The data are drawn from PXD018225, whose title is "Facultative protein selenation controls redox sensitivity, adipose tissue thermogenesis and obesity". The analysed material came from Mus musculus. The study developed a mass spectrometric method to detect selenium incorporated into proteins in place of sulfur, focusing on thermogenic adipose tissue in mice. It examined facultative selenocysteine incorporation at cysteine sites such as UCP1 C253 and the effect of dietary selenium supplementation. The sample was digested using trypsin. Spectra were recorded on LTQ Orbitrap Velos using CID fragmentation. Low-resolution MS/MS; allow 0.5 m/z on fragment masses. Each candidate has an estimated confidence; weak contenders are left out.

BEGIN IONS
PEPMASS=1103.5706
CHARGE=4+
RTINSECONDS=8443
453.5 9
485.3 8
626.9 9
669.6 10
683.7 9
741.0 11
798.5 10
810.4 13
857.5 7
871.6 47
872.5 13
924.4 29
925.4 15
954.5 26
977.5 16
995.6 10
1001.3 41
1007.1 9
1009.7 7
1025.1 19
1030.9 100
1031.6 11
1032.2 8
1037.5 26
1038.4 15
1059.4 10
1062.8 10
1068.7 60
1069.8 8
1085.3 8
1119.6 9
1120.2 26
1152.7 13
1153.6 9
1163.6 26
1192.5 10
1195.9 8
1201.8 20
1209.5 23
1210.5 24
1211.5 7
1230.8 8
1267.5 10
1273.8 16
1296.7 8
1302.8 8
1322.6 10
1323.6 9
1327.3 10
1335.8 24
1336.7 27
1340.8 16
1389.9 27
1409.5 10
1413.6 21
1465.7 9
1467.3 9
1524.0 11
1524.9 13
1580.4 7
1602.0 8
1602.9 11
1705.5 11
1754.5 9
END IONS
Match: [TMT6plex]-AALPSHVVTM[Oxidation]LDNFPTNLHPMSQLSAAITALNSESNFAR (probable, 90%)
PTMs: a TMT 6/10/11-plex tag on the N-terminus and oxidation on M10 | Calculated mass: 4410.2303 Da | Explained intensity: 46% | Cleavages seen: 15 of 38 | Protein match: Citrate synthase, mitochondrial (Cs, Q9CZU6) | Position in protein: 145-183 | Precursor neutral mass: 4410.253 Da | Residues the ladder does not order: A1-L3, P4-S5, H6-V7, V8-M10, P15-H19, P20-A26, T29-A30, S33-R39
Interpreted peaks:
453.5	b_7^2
485.3	b_3
626.9	b_10^2
669.6	b_5
683.7	b_11^2
741.0	b_12^2
810.4	y_7
871.6	b_14^2
924.4	y_8
925.4	y_8+i
1007.1	b_26^3
1030.9	b_27^3
1037.5	y_9
1038.4	y_9+i
1068.7	b_28^3
1152.7	b_19^2
1209.5	y_11
1322.6	y_12
1323.6	y_12+i
1335.8	y_25^2
1409.5	y_26^2
1524.0	y_28^2
1580.4	y_29^2
1602.0	b_28^2